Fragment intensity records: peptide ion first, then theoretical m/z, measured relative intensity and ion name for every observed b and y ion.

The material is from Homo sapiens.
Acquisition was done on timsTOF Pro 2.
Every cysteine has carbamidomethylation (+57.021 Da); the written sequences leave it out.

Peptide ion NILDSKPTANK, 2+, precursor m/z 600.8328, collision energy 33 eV
228.134	53	b2
332.193	59	y3
341.218	63	b3
530.293	71	y5
745.420	100	y7
860.447	53	y8
973.531	42	y9

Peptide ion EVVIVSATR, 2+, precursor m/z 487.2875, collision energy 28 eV
229.118	30	b2
328.187	23	b3
434.236	100	y4
441.271	35	b4
533.304	30	y5
540.339	28	b5
646.388	75	y6
745.457	36	y7

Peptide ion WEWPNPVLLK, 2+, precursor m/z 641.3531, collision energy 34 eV
316.129	61	b2
502.208	55	b3
683.445	56	y6
780.498	100	y7
966.577	62	y8
1095.620	47	y9

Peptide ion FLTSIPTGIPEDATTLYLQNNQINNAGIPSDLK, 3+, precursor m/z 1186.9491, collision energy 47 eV
261.160	15	b2
362.207	42	b3
449.239	28	b4
462.256	31	y4
559.309	100	y5
562.324	27	b5
729.414	29	y7
749.386	48	y14^2+
760.424	26	b7
800.451	18	y8
817.445	17	b8
914.494	25	y9
930.529	61	b9
1028.537	12	y10
1141.621	31	y11
1202.111	7	y22^2+
1269.680	35	y12
1315.159	27	y24^2+
1342.689	9	b13
1383.723	22	y13

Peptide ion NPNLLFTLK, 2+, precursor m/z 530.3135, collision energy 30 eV
260.197	48	y2
326.146	77	b3
361.245	94	y3
439.230	80	b4
508.313	87	y4
621.397	100	y5
734.481	73	y6
800.430	64	b7
848.524	79	y7
945.577	52	y8

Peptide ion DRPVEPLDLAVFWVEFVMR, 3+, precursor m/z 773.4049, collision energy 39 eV
553.796	97	b10^2+
681.339	100	y5
780.407	56	y6
922.463	38	b8
1113.555	57	y8

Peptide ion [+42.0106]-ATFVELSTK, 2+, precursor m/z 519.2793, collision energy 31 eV
248.160	31	y2
335.193	22	y3
362.171	33	b3
448.277	21	y4
461.239	40	b4
577.319	80	y5
676.388	100	y6
823.456	42	y7
924.504	36	y8

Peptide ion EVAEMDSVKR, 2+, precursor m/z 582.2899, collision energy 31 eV
300.155	46	b3
402.282	100	y3
429.198	44	b4
489.314	38	y4
604.341	38	y5
675.265	64	b6
735.382	72	y6
864.424	47	y7
935.461	88	y8
1034.530	36	y9

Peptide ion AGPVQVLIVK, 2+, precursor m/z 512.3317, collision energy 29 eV
226.119	30	b3
472.349	100	y4
552.314	29	b6
571.418	10	y5
699.476	65	y6
798.545	43	y7

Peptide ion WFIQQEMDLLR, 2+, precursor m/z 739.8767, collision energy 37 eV
334.155	100	b2
401.287	36	y3
447.239	49	b3
516.314	59	y4
575.298	30	b4
647.354	58	y5
776.397	84	y6
904.456	39	y7
963.439	40	b7
1032.514	69	y8
1145.598	47	y9
1191.550	24	b9
1292.667	51	y10
1304.634	48	b10

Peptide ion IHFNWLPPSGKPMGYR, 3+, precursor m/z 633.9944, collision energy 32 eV
512.262	75	b4
545.279	100	y10^2+
623.297	41	y5
694.861	60	y12^2+
698.341	34	b5
811.425	36	b6
893.946	54	y15^2+
992.498	57	y9
1092.562	36	b9